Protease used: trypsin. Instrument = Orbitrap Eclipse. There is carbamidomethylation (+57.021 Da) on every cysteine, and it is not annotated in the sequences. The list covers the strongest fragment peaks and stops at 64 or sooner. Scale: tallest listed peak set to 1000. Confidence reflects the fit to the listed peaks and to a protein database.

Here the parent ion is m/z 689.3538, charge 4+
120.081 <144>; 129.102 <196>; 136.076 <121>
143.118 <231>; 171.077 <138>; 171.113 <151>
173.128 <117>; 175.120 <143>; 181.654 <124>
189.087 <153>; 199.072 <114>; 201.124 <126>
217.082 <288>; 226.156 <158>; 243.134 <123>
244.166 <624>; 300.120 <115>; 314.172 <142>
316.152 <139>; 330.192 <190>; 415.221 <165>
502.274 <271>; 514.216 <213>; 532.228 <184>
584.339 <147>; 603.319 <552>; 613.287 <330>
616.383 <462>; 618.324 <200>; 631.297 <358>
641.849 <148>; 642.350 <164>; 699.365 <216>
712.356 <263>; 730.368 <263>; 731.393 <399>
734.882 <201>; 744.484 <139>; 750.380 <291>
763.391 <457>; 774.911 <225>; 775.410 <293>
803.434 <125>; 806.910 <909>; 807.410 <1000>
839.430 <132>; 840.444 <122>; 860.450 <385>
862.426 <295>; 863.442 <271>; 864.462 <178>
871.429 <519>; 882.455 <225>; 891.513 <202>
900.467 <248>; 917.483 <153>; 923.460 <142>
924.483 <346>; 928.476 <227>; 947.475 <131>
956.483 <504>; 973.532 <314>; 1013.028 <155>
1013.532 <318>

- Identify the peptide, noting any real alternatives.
  TDTVDVVLGLESGADDYIM(ox)KPFKPK
Probability correct: 99%

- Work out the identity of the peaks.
  244.166 (y2) | 616.383 (y5) | 744.484 (y6) | 891.513 (y7) | 584.339 (y9^2) | 641.849 (y10^2) | 699.365 (y11^2) | 734.882 (y12^2) | 763.391 (y13^2) | 806.910 (y14^2) | 871.429 (y15^2) | 956.483 (y17^2) | 1013.028 (y18^2) | 217.082 (b2) | 532.228 (b5) | 631.297 (b6) | 730.368 (b7) | 900.467 (b9) | 129.102 (y1-H2O) | 226.156 (y2-H2O) | 731.393 (y13-CH4SO^2) | 774.911 (y14-CH4SO^2) | 839.430 (y15-CH4SO^2) | 862.426 (y15-H2O^2) | 924.483 (y17-CH4SO^2) | 947.475 (y17-H2O^2) | 199.072 (b2-H2O) | 300.120 (b3-H2O) | 514.216 (b5-H2O) | 613.287 (b6-H2O) | 712.356 (b7-H2O) | 882.455 (b9-H2O) | 189.087 (a2) | 143.118 (internal LG-CO) | 171.113 (internal LG) | 173.128 (internal TV-CO) | 201.124 (internal TV) | 243.134 (internal LE) | 314.172 (internal VDV) | 316.152 (internal DTV) | 415.221 (internal TVDV) | 120.081 (immonium F) | 136.076 (immonium Y) | 642.350 (y10^2 isotope) | 775.410 (y14-CH4SO^2 isotope) | 807.410 (y14^2 isotope) | 1013.532 (y18^2 isotope)

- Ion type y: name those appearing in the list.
  y2, y5, y6, y7, y9, y10, y11, y12, y13, y14, y15, y17 and y18.

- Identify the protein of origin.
  DNA-binding response regulator MtrA (mtrA, P9WGM7), residues 86 to 110.

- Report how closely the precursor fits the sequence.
  The deviation from the calculated m/z of 689.3531 is +1.0 ppm.